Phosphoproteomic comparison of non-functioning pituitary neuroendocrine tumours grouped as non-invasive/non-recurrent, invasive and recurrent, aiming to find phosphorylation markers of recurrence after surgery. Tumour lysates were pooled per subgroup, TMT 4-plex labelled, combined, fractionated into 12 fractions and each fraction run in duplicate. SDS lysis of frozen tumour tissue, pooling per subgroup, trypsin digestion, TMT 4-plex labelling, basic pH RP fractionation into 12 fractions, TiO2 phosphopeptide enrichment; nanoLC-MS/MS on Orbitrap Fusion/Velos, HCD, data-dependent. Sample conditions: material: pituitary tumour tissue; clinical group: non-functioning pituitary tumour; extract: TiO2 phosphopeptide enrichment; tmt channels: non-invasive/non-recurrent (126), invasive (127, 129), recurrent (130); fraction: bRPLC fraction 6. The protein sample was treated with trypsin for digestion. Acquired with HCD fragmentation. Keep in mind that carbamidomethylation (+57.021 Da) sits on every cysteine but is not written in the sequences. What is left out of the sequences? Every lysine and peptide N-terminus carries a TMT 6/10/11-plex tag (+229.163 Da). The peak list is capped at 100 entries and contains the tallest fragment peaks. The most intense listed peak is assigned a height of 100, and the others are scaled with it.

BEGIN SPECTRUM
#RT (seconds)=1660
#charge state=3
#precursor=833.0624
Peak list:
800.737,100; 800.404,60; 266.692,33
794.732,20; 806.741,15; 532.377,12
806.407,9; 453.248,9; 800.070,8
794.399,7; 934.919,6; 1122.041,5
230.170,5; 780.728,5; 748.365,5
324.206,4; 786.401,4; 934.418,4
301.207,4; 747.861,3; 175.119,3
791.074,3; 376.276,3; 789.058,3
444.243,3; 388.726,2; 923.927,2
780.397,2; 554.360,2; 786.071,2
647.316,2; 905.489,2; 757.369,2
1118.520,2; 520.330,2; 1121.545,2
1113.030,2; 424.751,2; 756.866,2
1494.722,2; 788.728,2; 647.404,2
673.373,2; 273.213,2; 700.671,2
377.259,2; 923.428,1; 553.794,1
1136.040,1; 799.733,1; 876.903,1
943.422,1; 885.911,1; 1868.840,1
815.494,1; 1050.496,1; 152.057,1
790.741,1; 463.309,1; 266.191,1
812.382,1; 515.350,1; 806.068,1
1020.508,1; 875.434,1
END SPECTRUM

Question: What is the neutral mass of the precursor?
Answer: First m/z − 1.00728, then × 3: 2496.165 Da.

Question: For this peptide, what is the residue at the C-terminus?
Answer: Arginine, written R.

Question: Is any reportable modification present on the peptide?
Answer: Yes. Mods: phosphorylation on S6.

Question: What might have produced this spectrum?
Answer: APRPQS(ph)EESWDEEDKR, almost certain

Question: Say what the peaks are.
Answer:
y1 +R 175.119
y2 +K 532.377
y2(2+) 266.692
y3 +D 647.404
y3(2+) 324.206
y4(2+) +E 388.726
y5 +E 905.489
y5(2+) 453.248
y6 +D 1020.508
y8(2+) +SW 647.316
b1 +A 301.207
b3 +PR 554.360
y2-NH3 515.350
y5-H2O(2+) 444.243
y13-H3PO4(2+) 923.428
b6-H3PO4(2+) 424.751
b8-H3PO4(2+) 553.794
b11-H3PO4 1494.722
b11-H3PO4(2+) 747.861
b12-H3PO4(2+) 812.382
b13-H3PO4(2+) 876.903
b14-H3PO4(2+) 934.418
a1 273.213
precursor-H3PO4(3+) 800.404
intact tag 230.170
b11-H3PO4(2+) M+1 748.365
precursor-H3PO4(3+) M+1 800.737
y13-H3PO4(2+) M+1 923.927
b14-H3PO4(2+) M+1 934.919

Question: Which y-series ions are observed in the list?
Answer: y1, y2, y3, y4, y5, y6 and y8.

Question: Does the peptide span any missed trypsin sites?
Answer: 1, C-terminal to K15.

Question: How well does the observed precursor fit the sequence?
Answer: From the calculated m/z, 833.0635, an error of -1.4 ppm follows.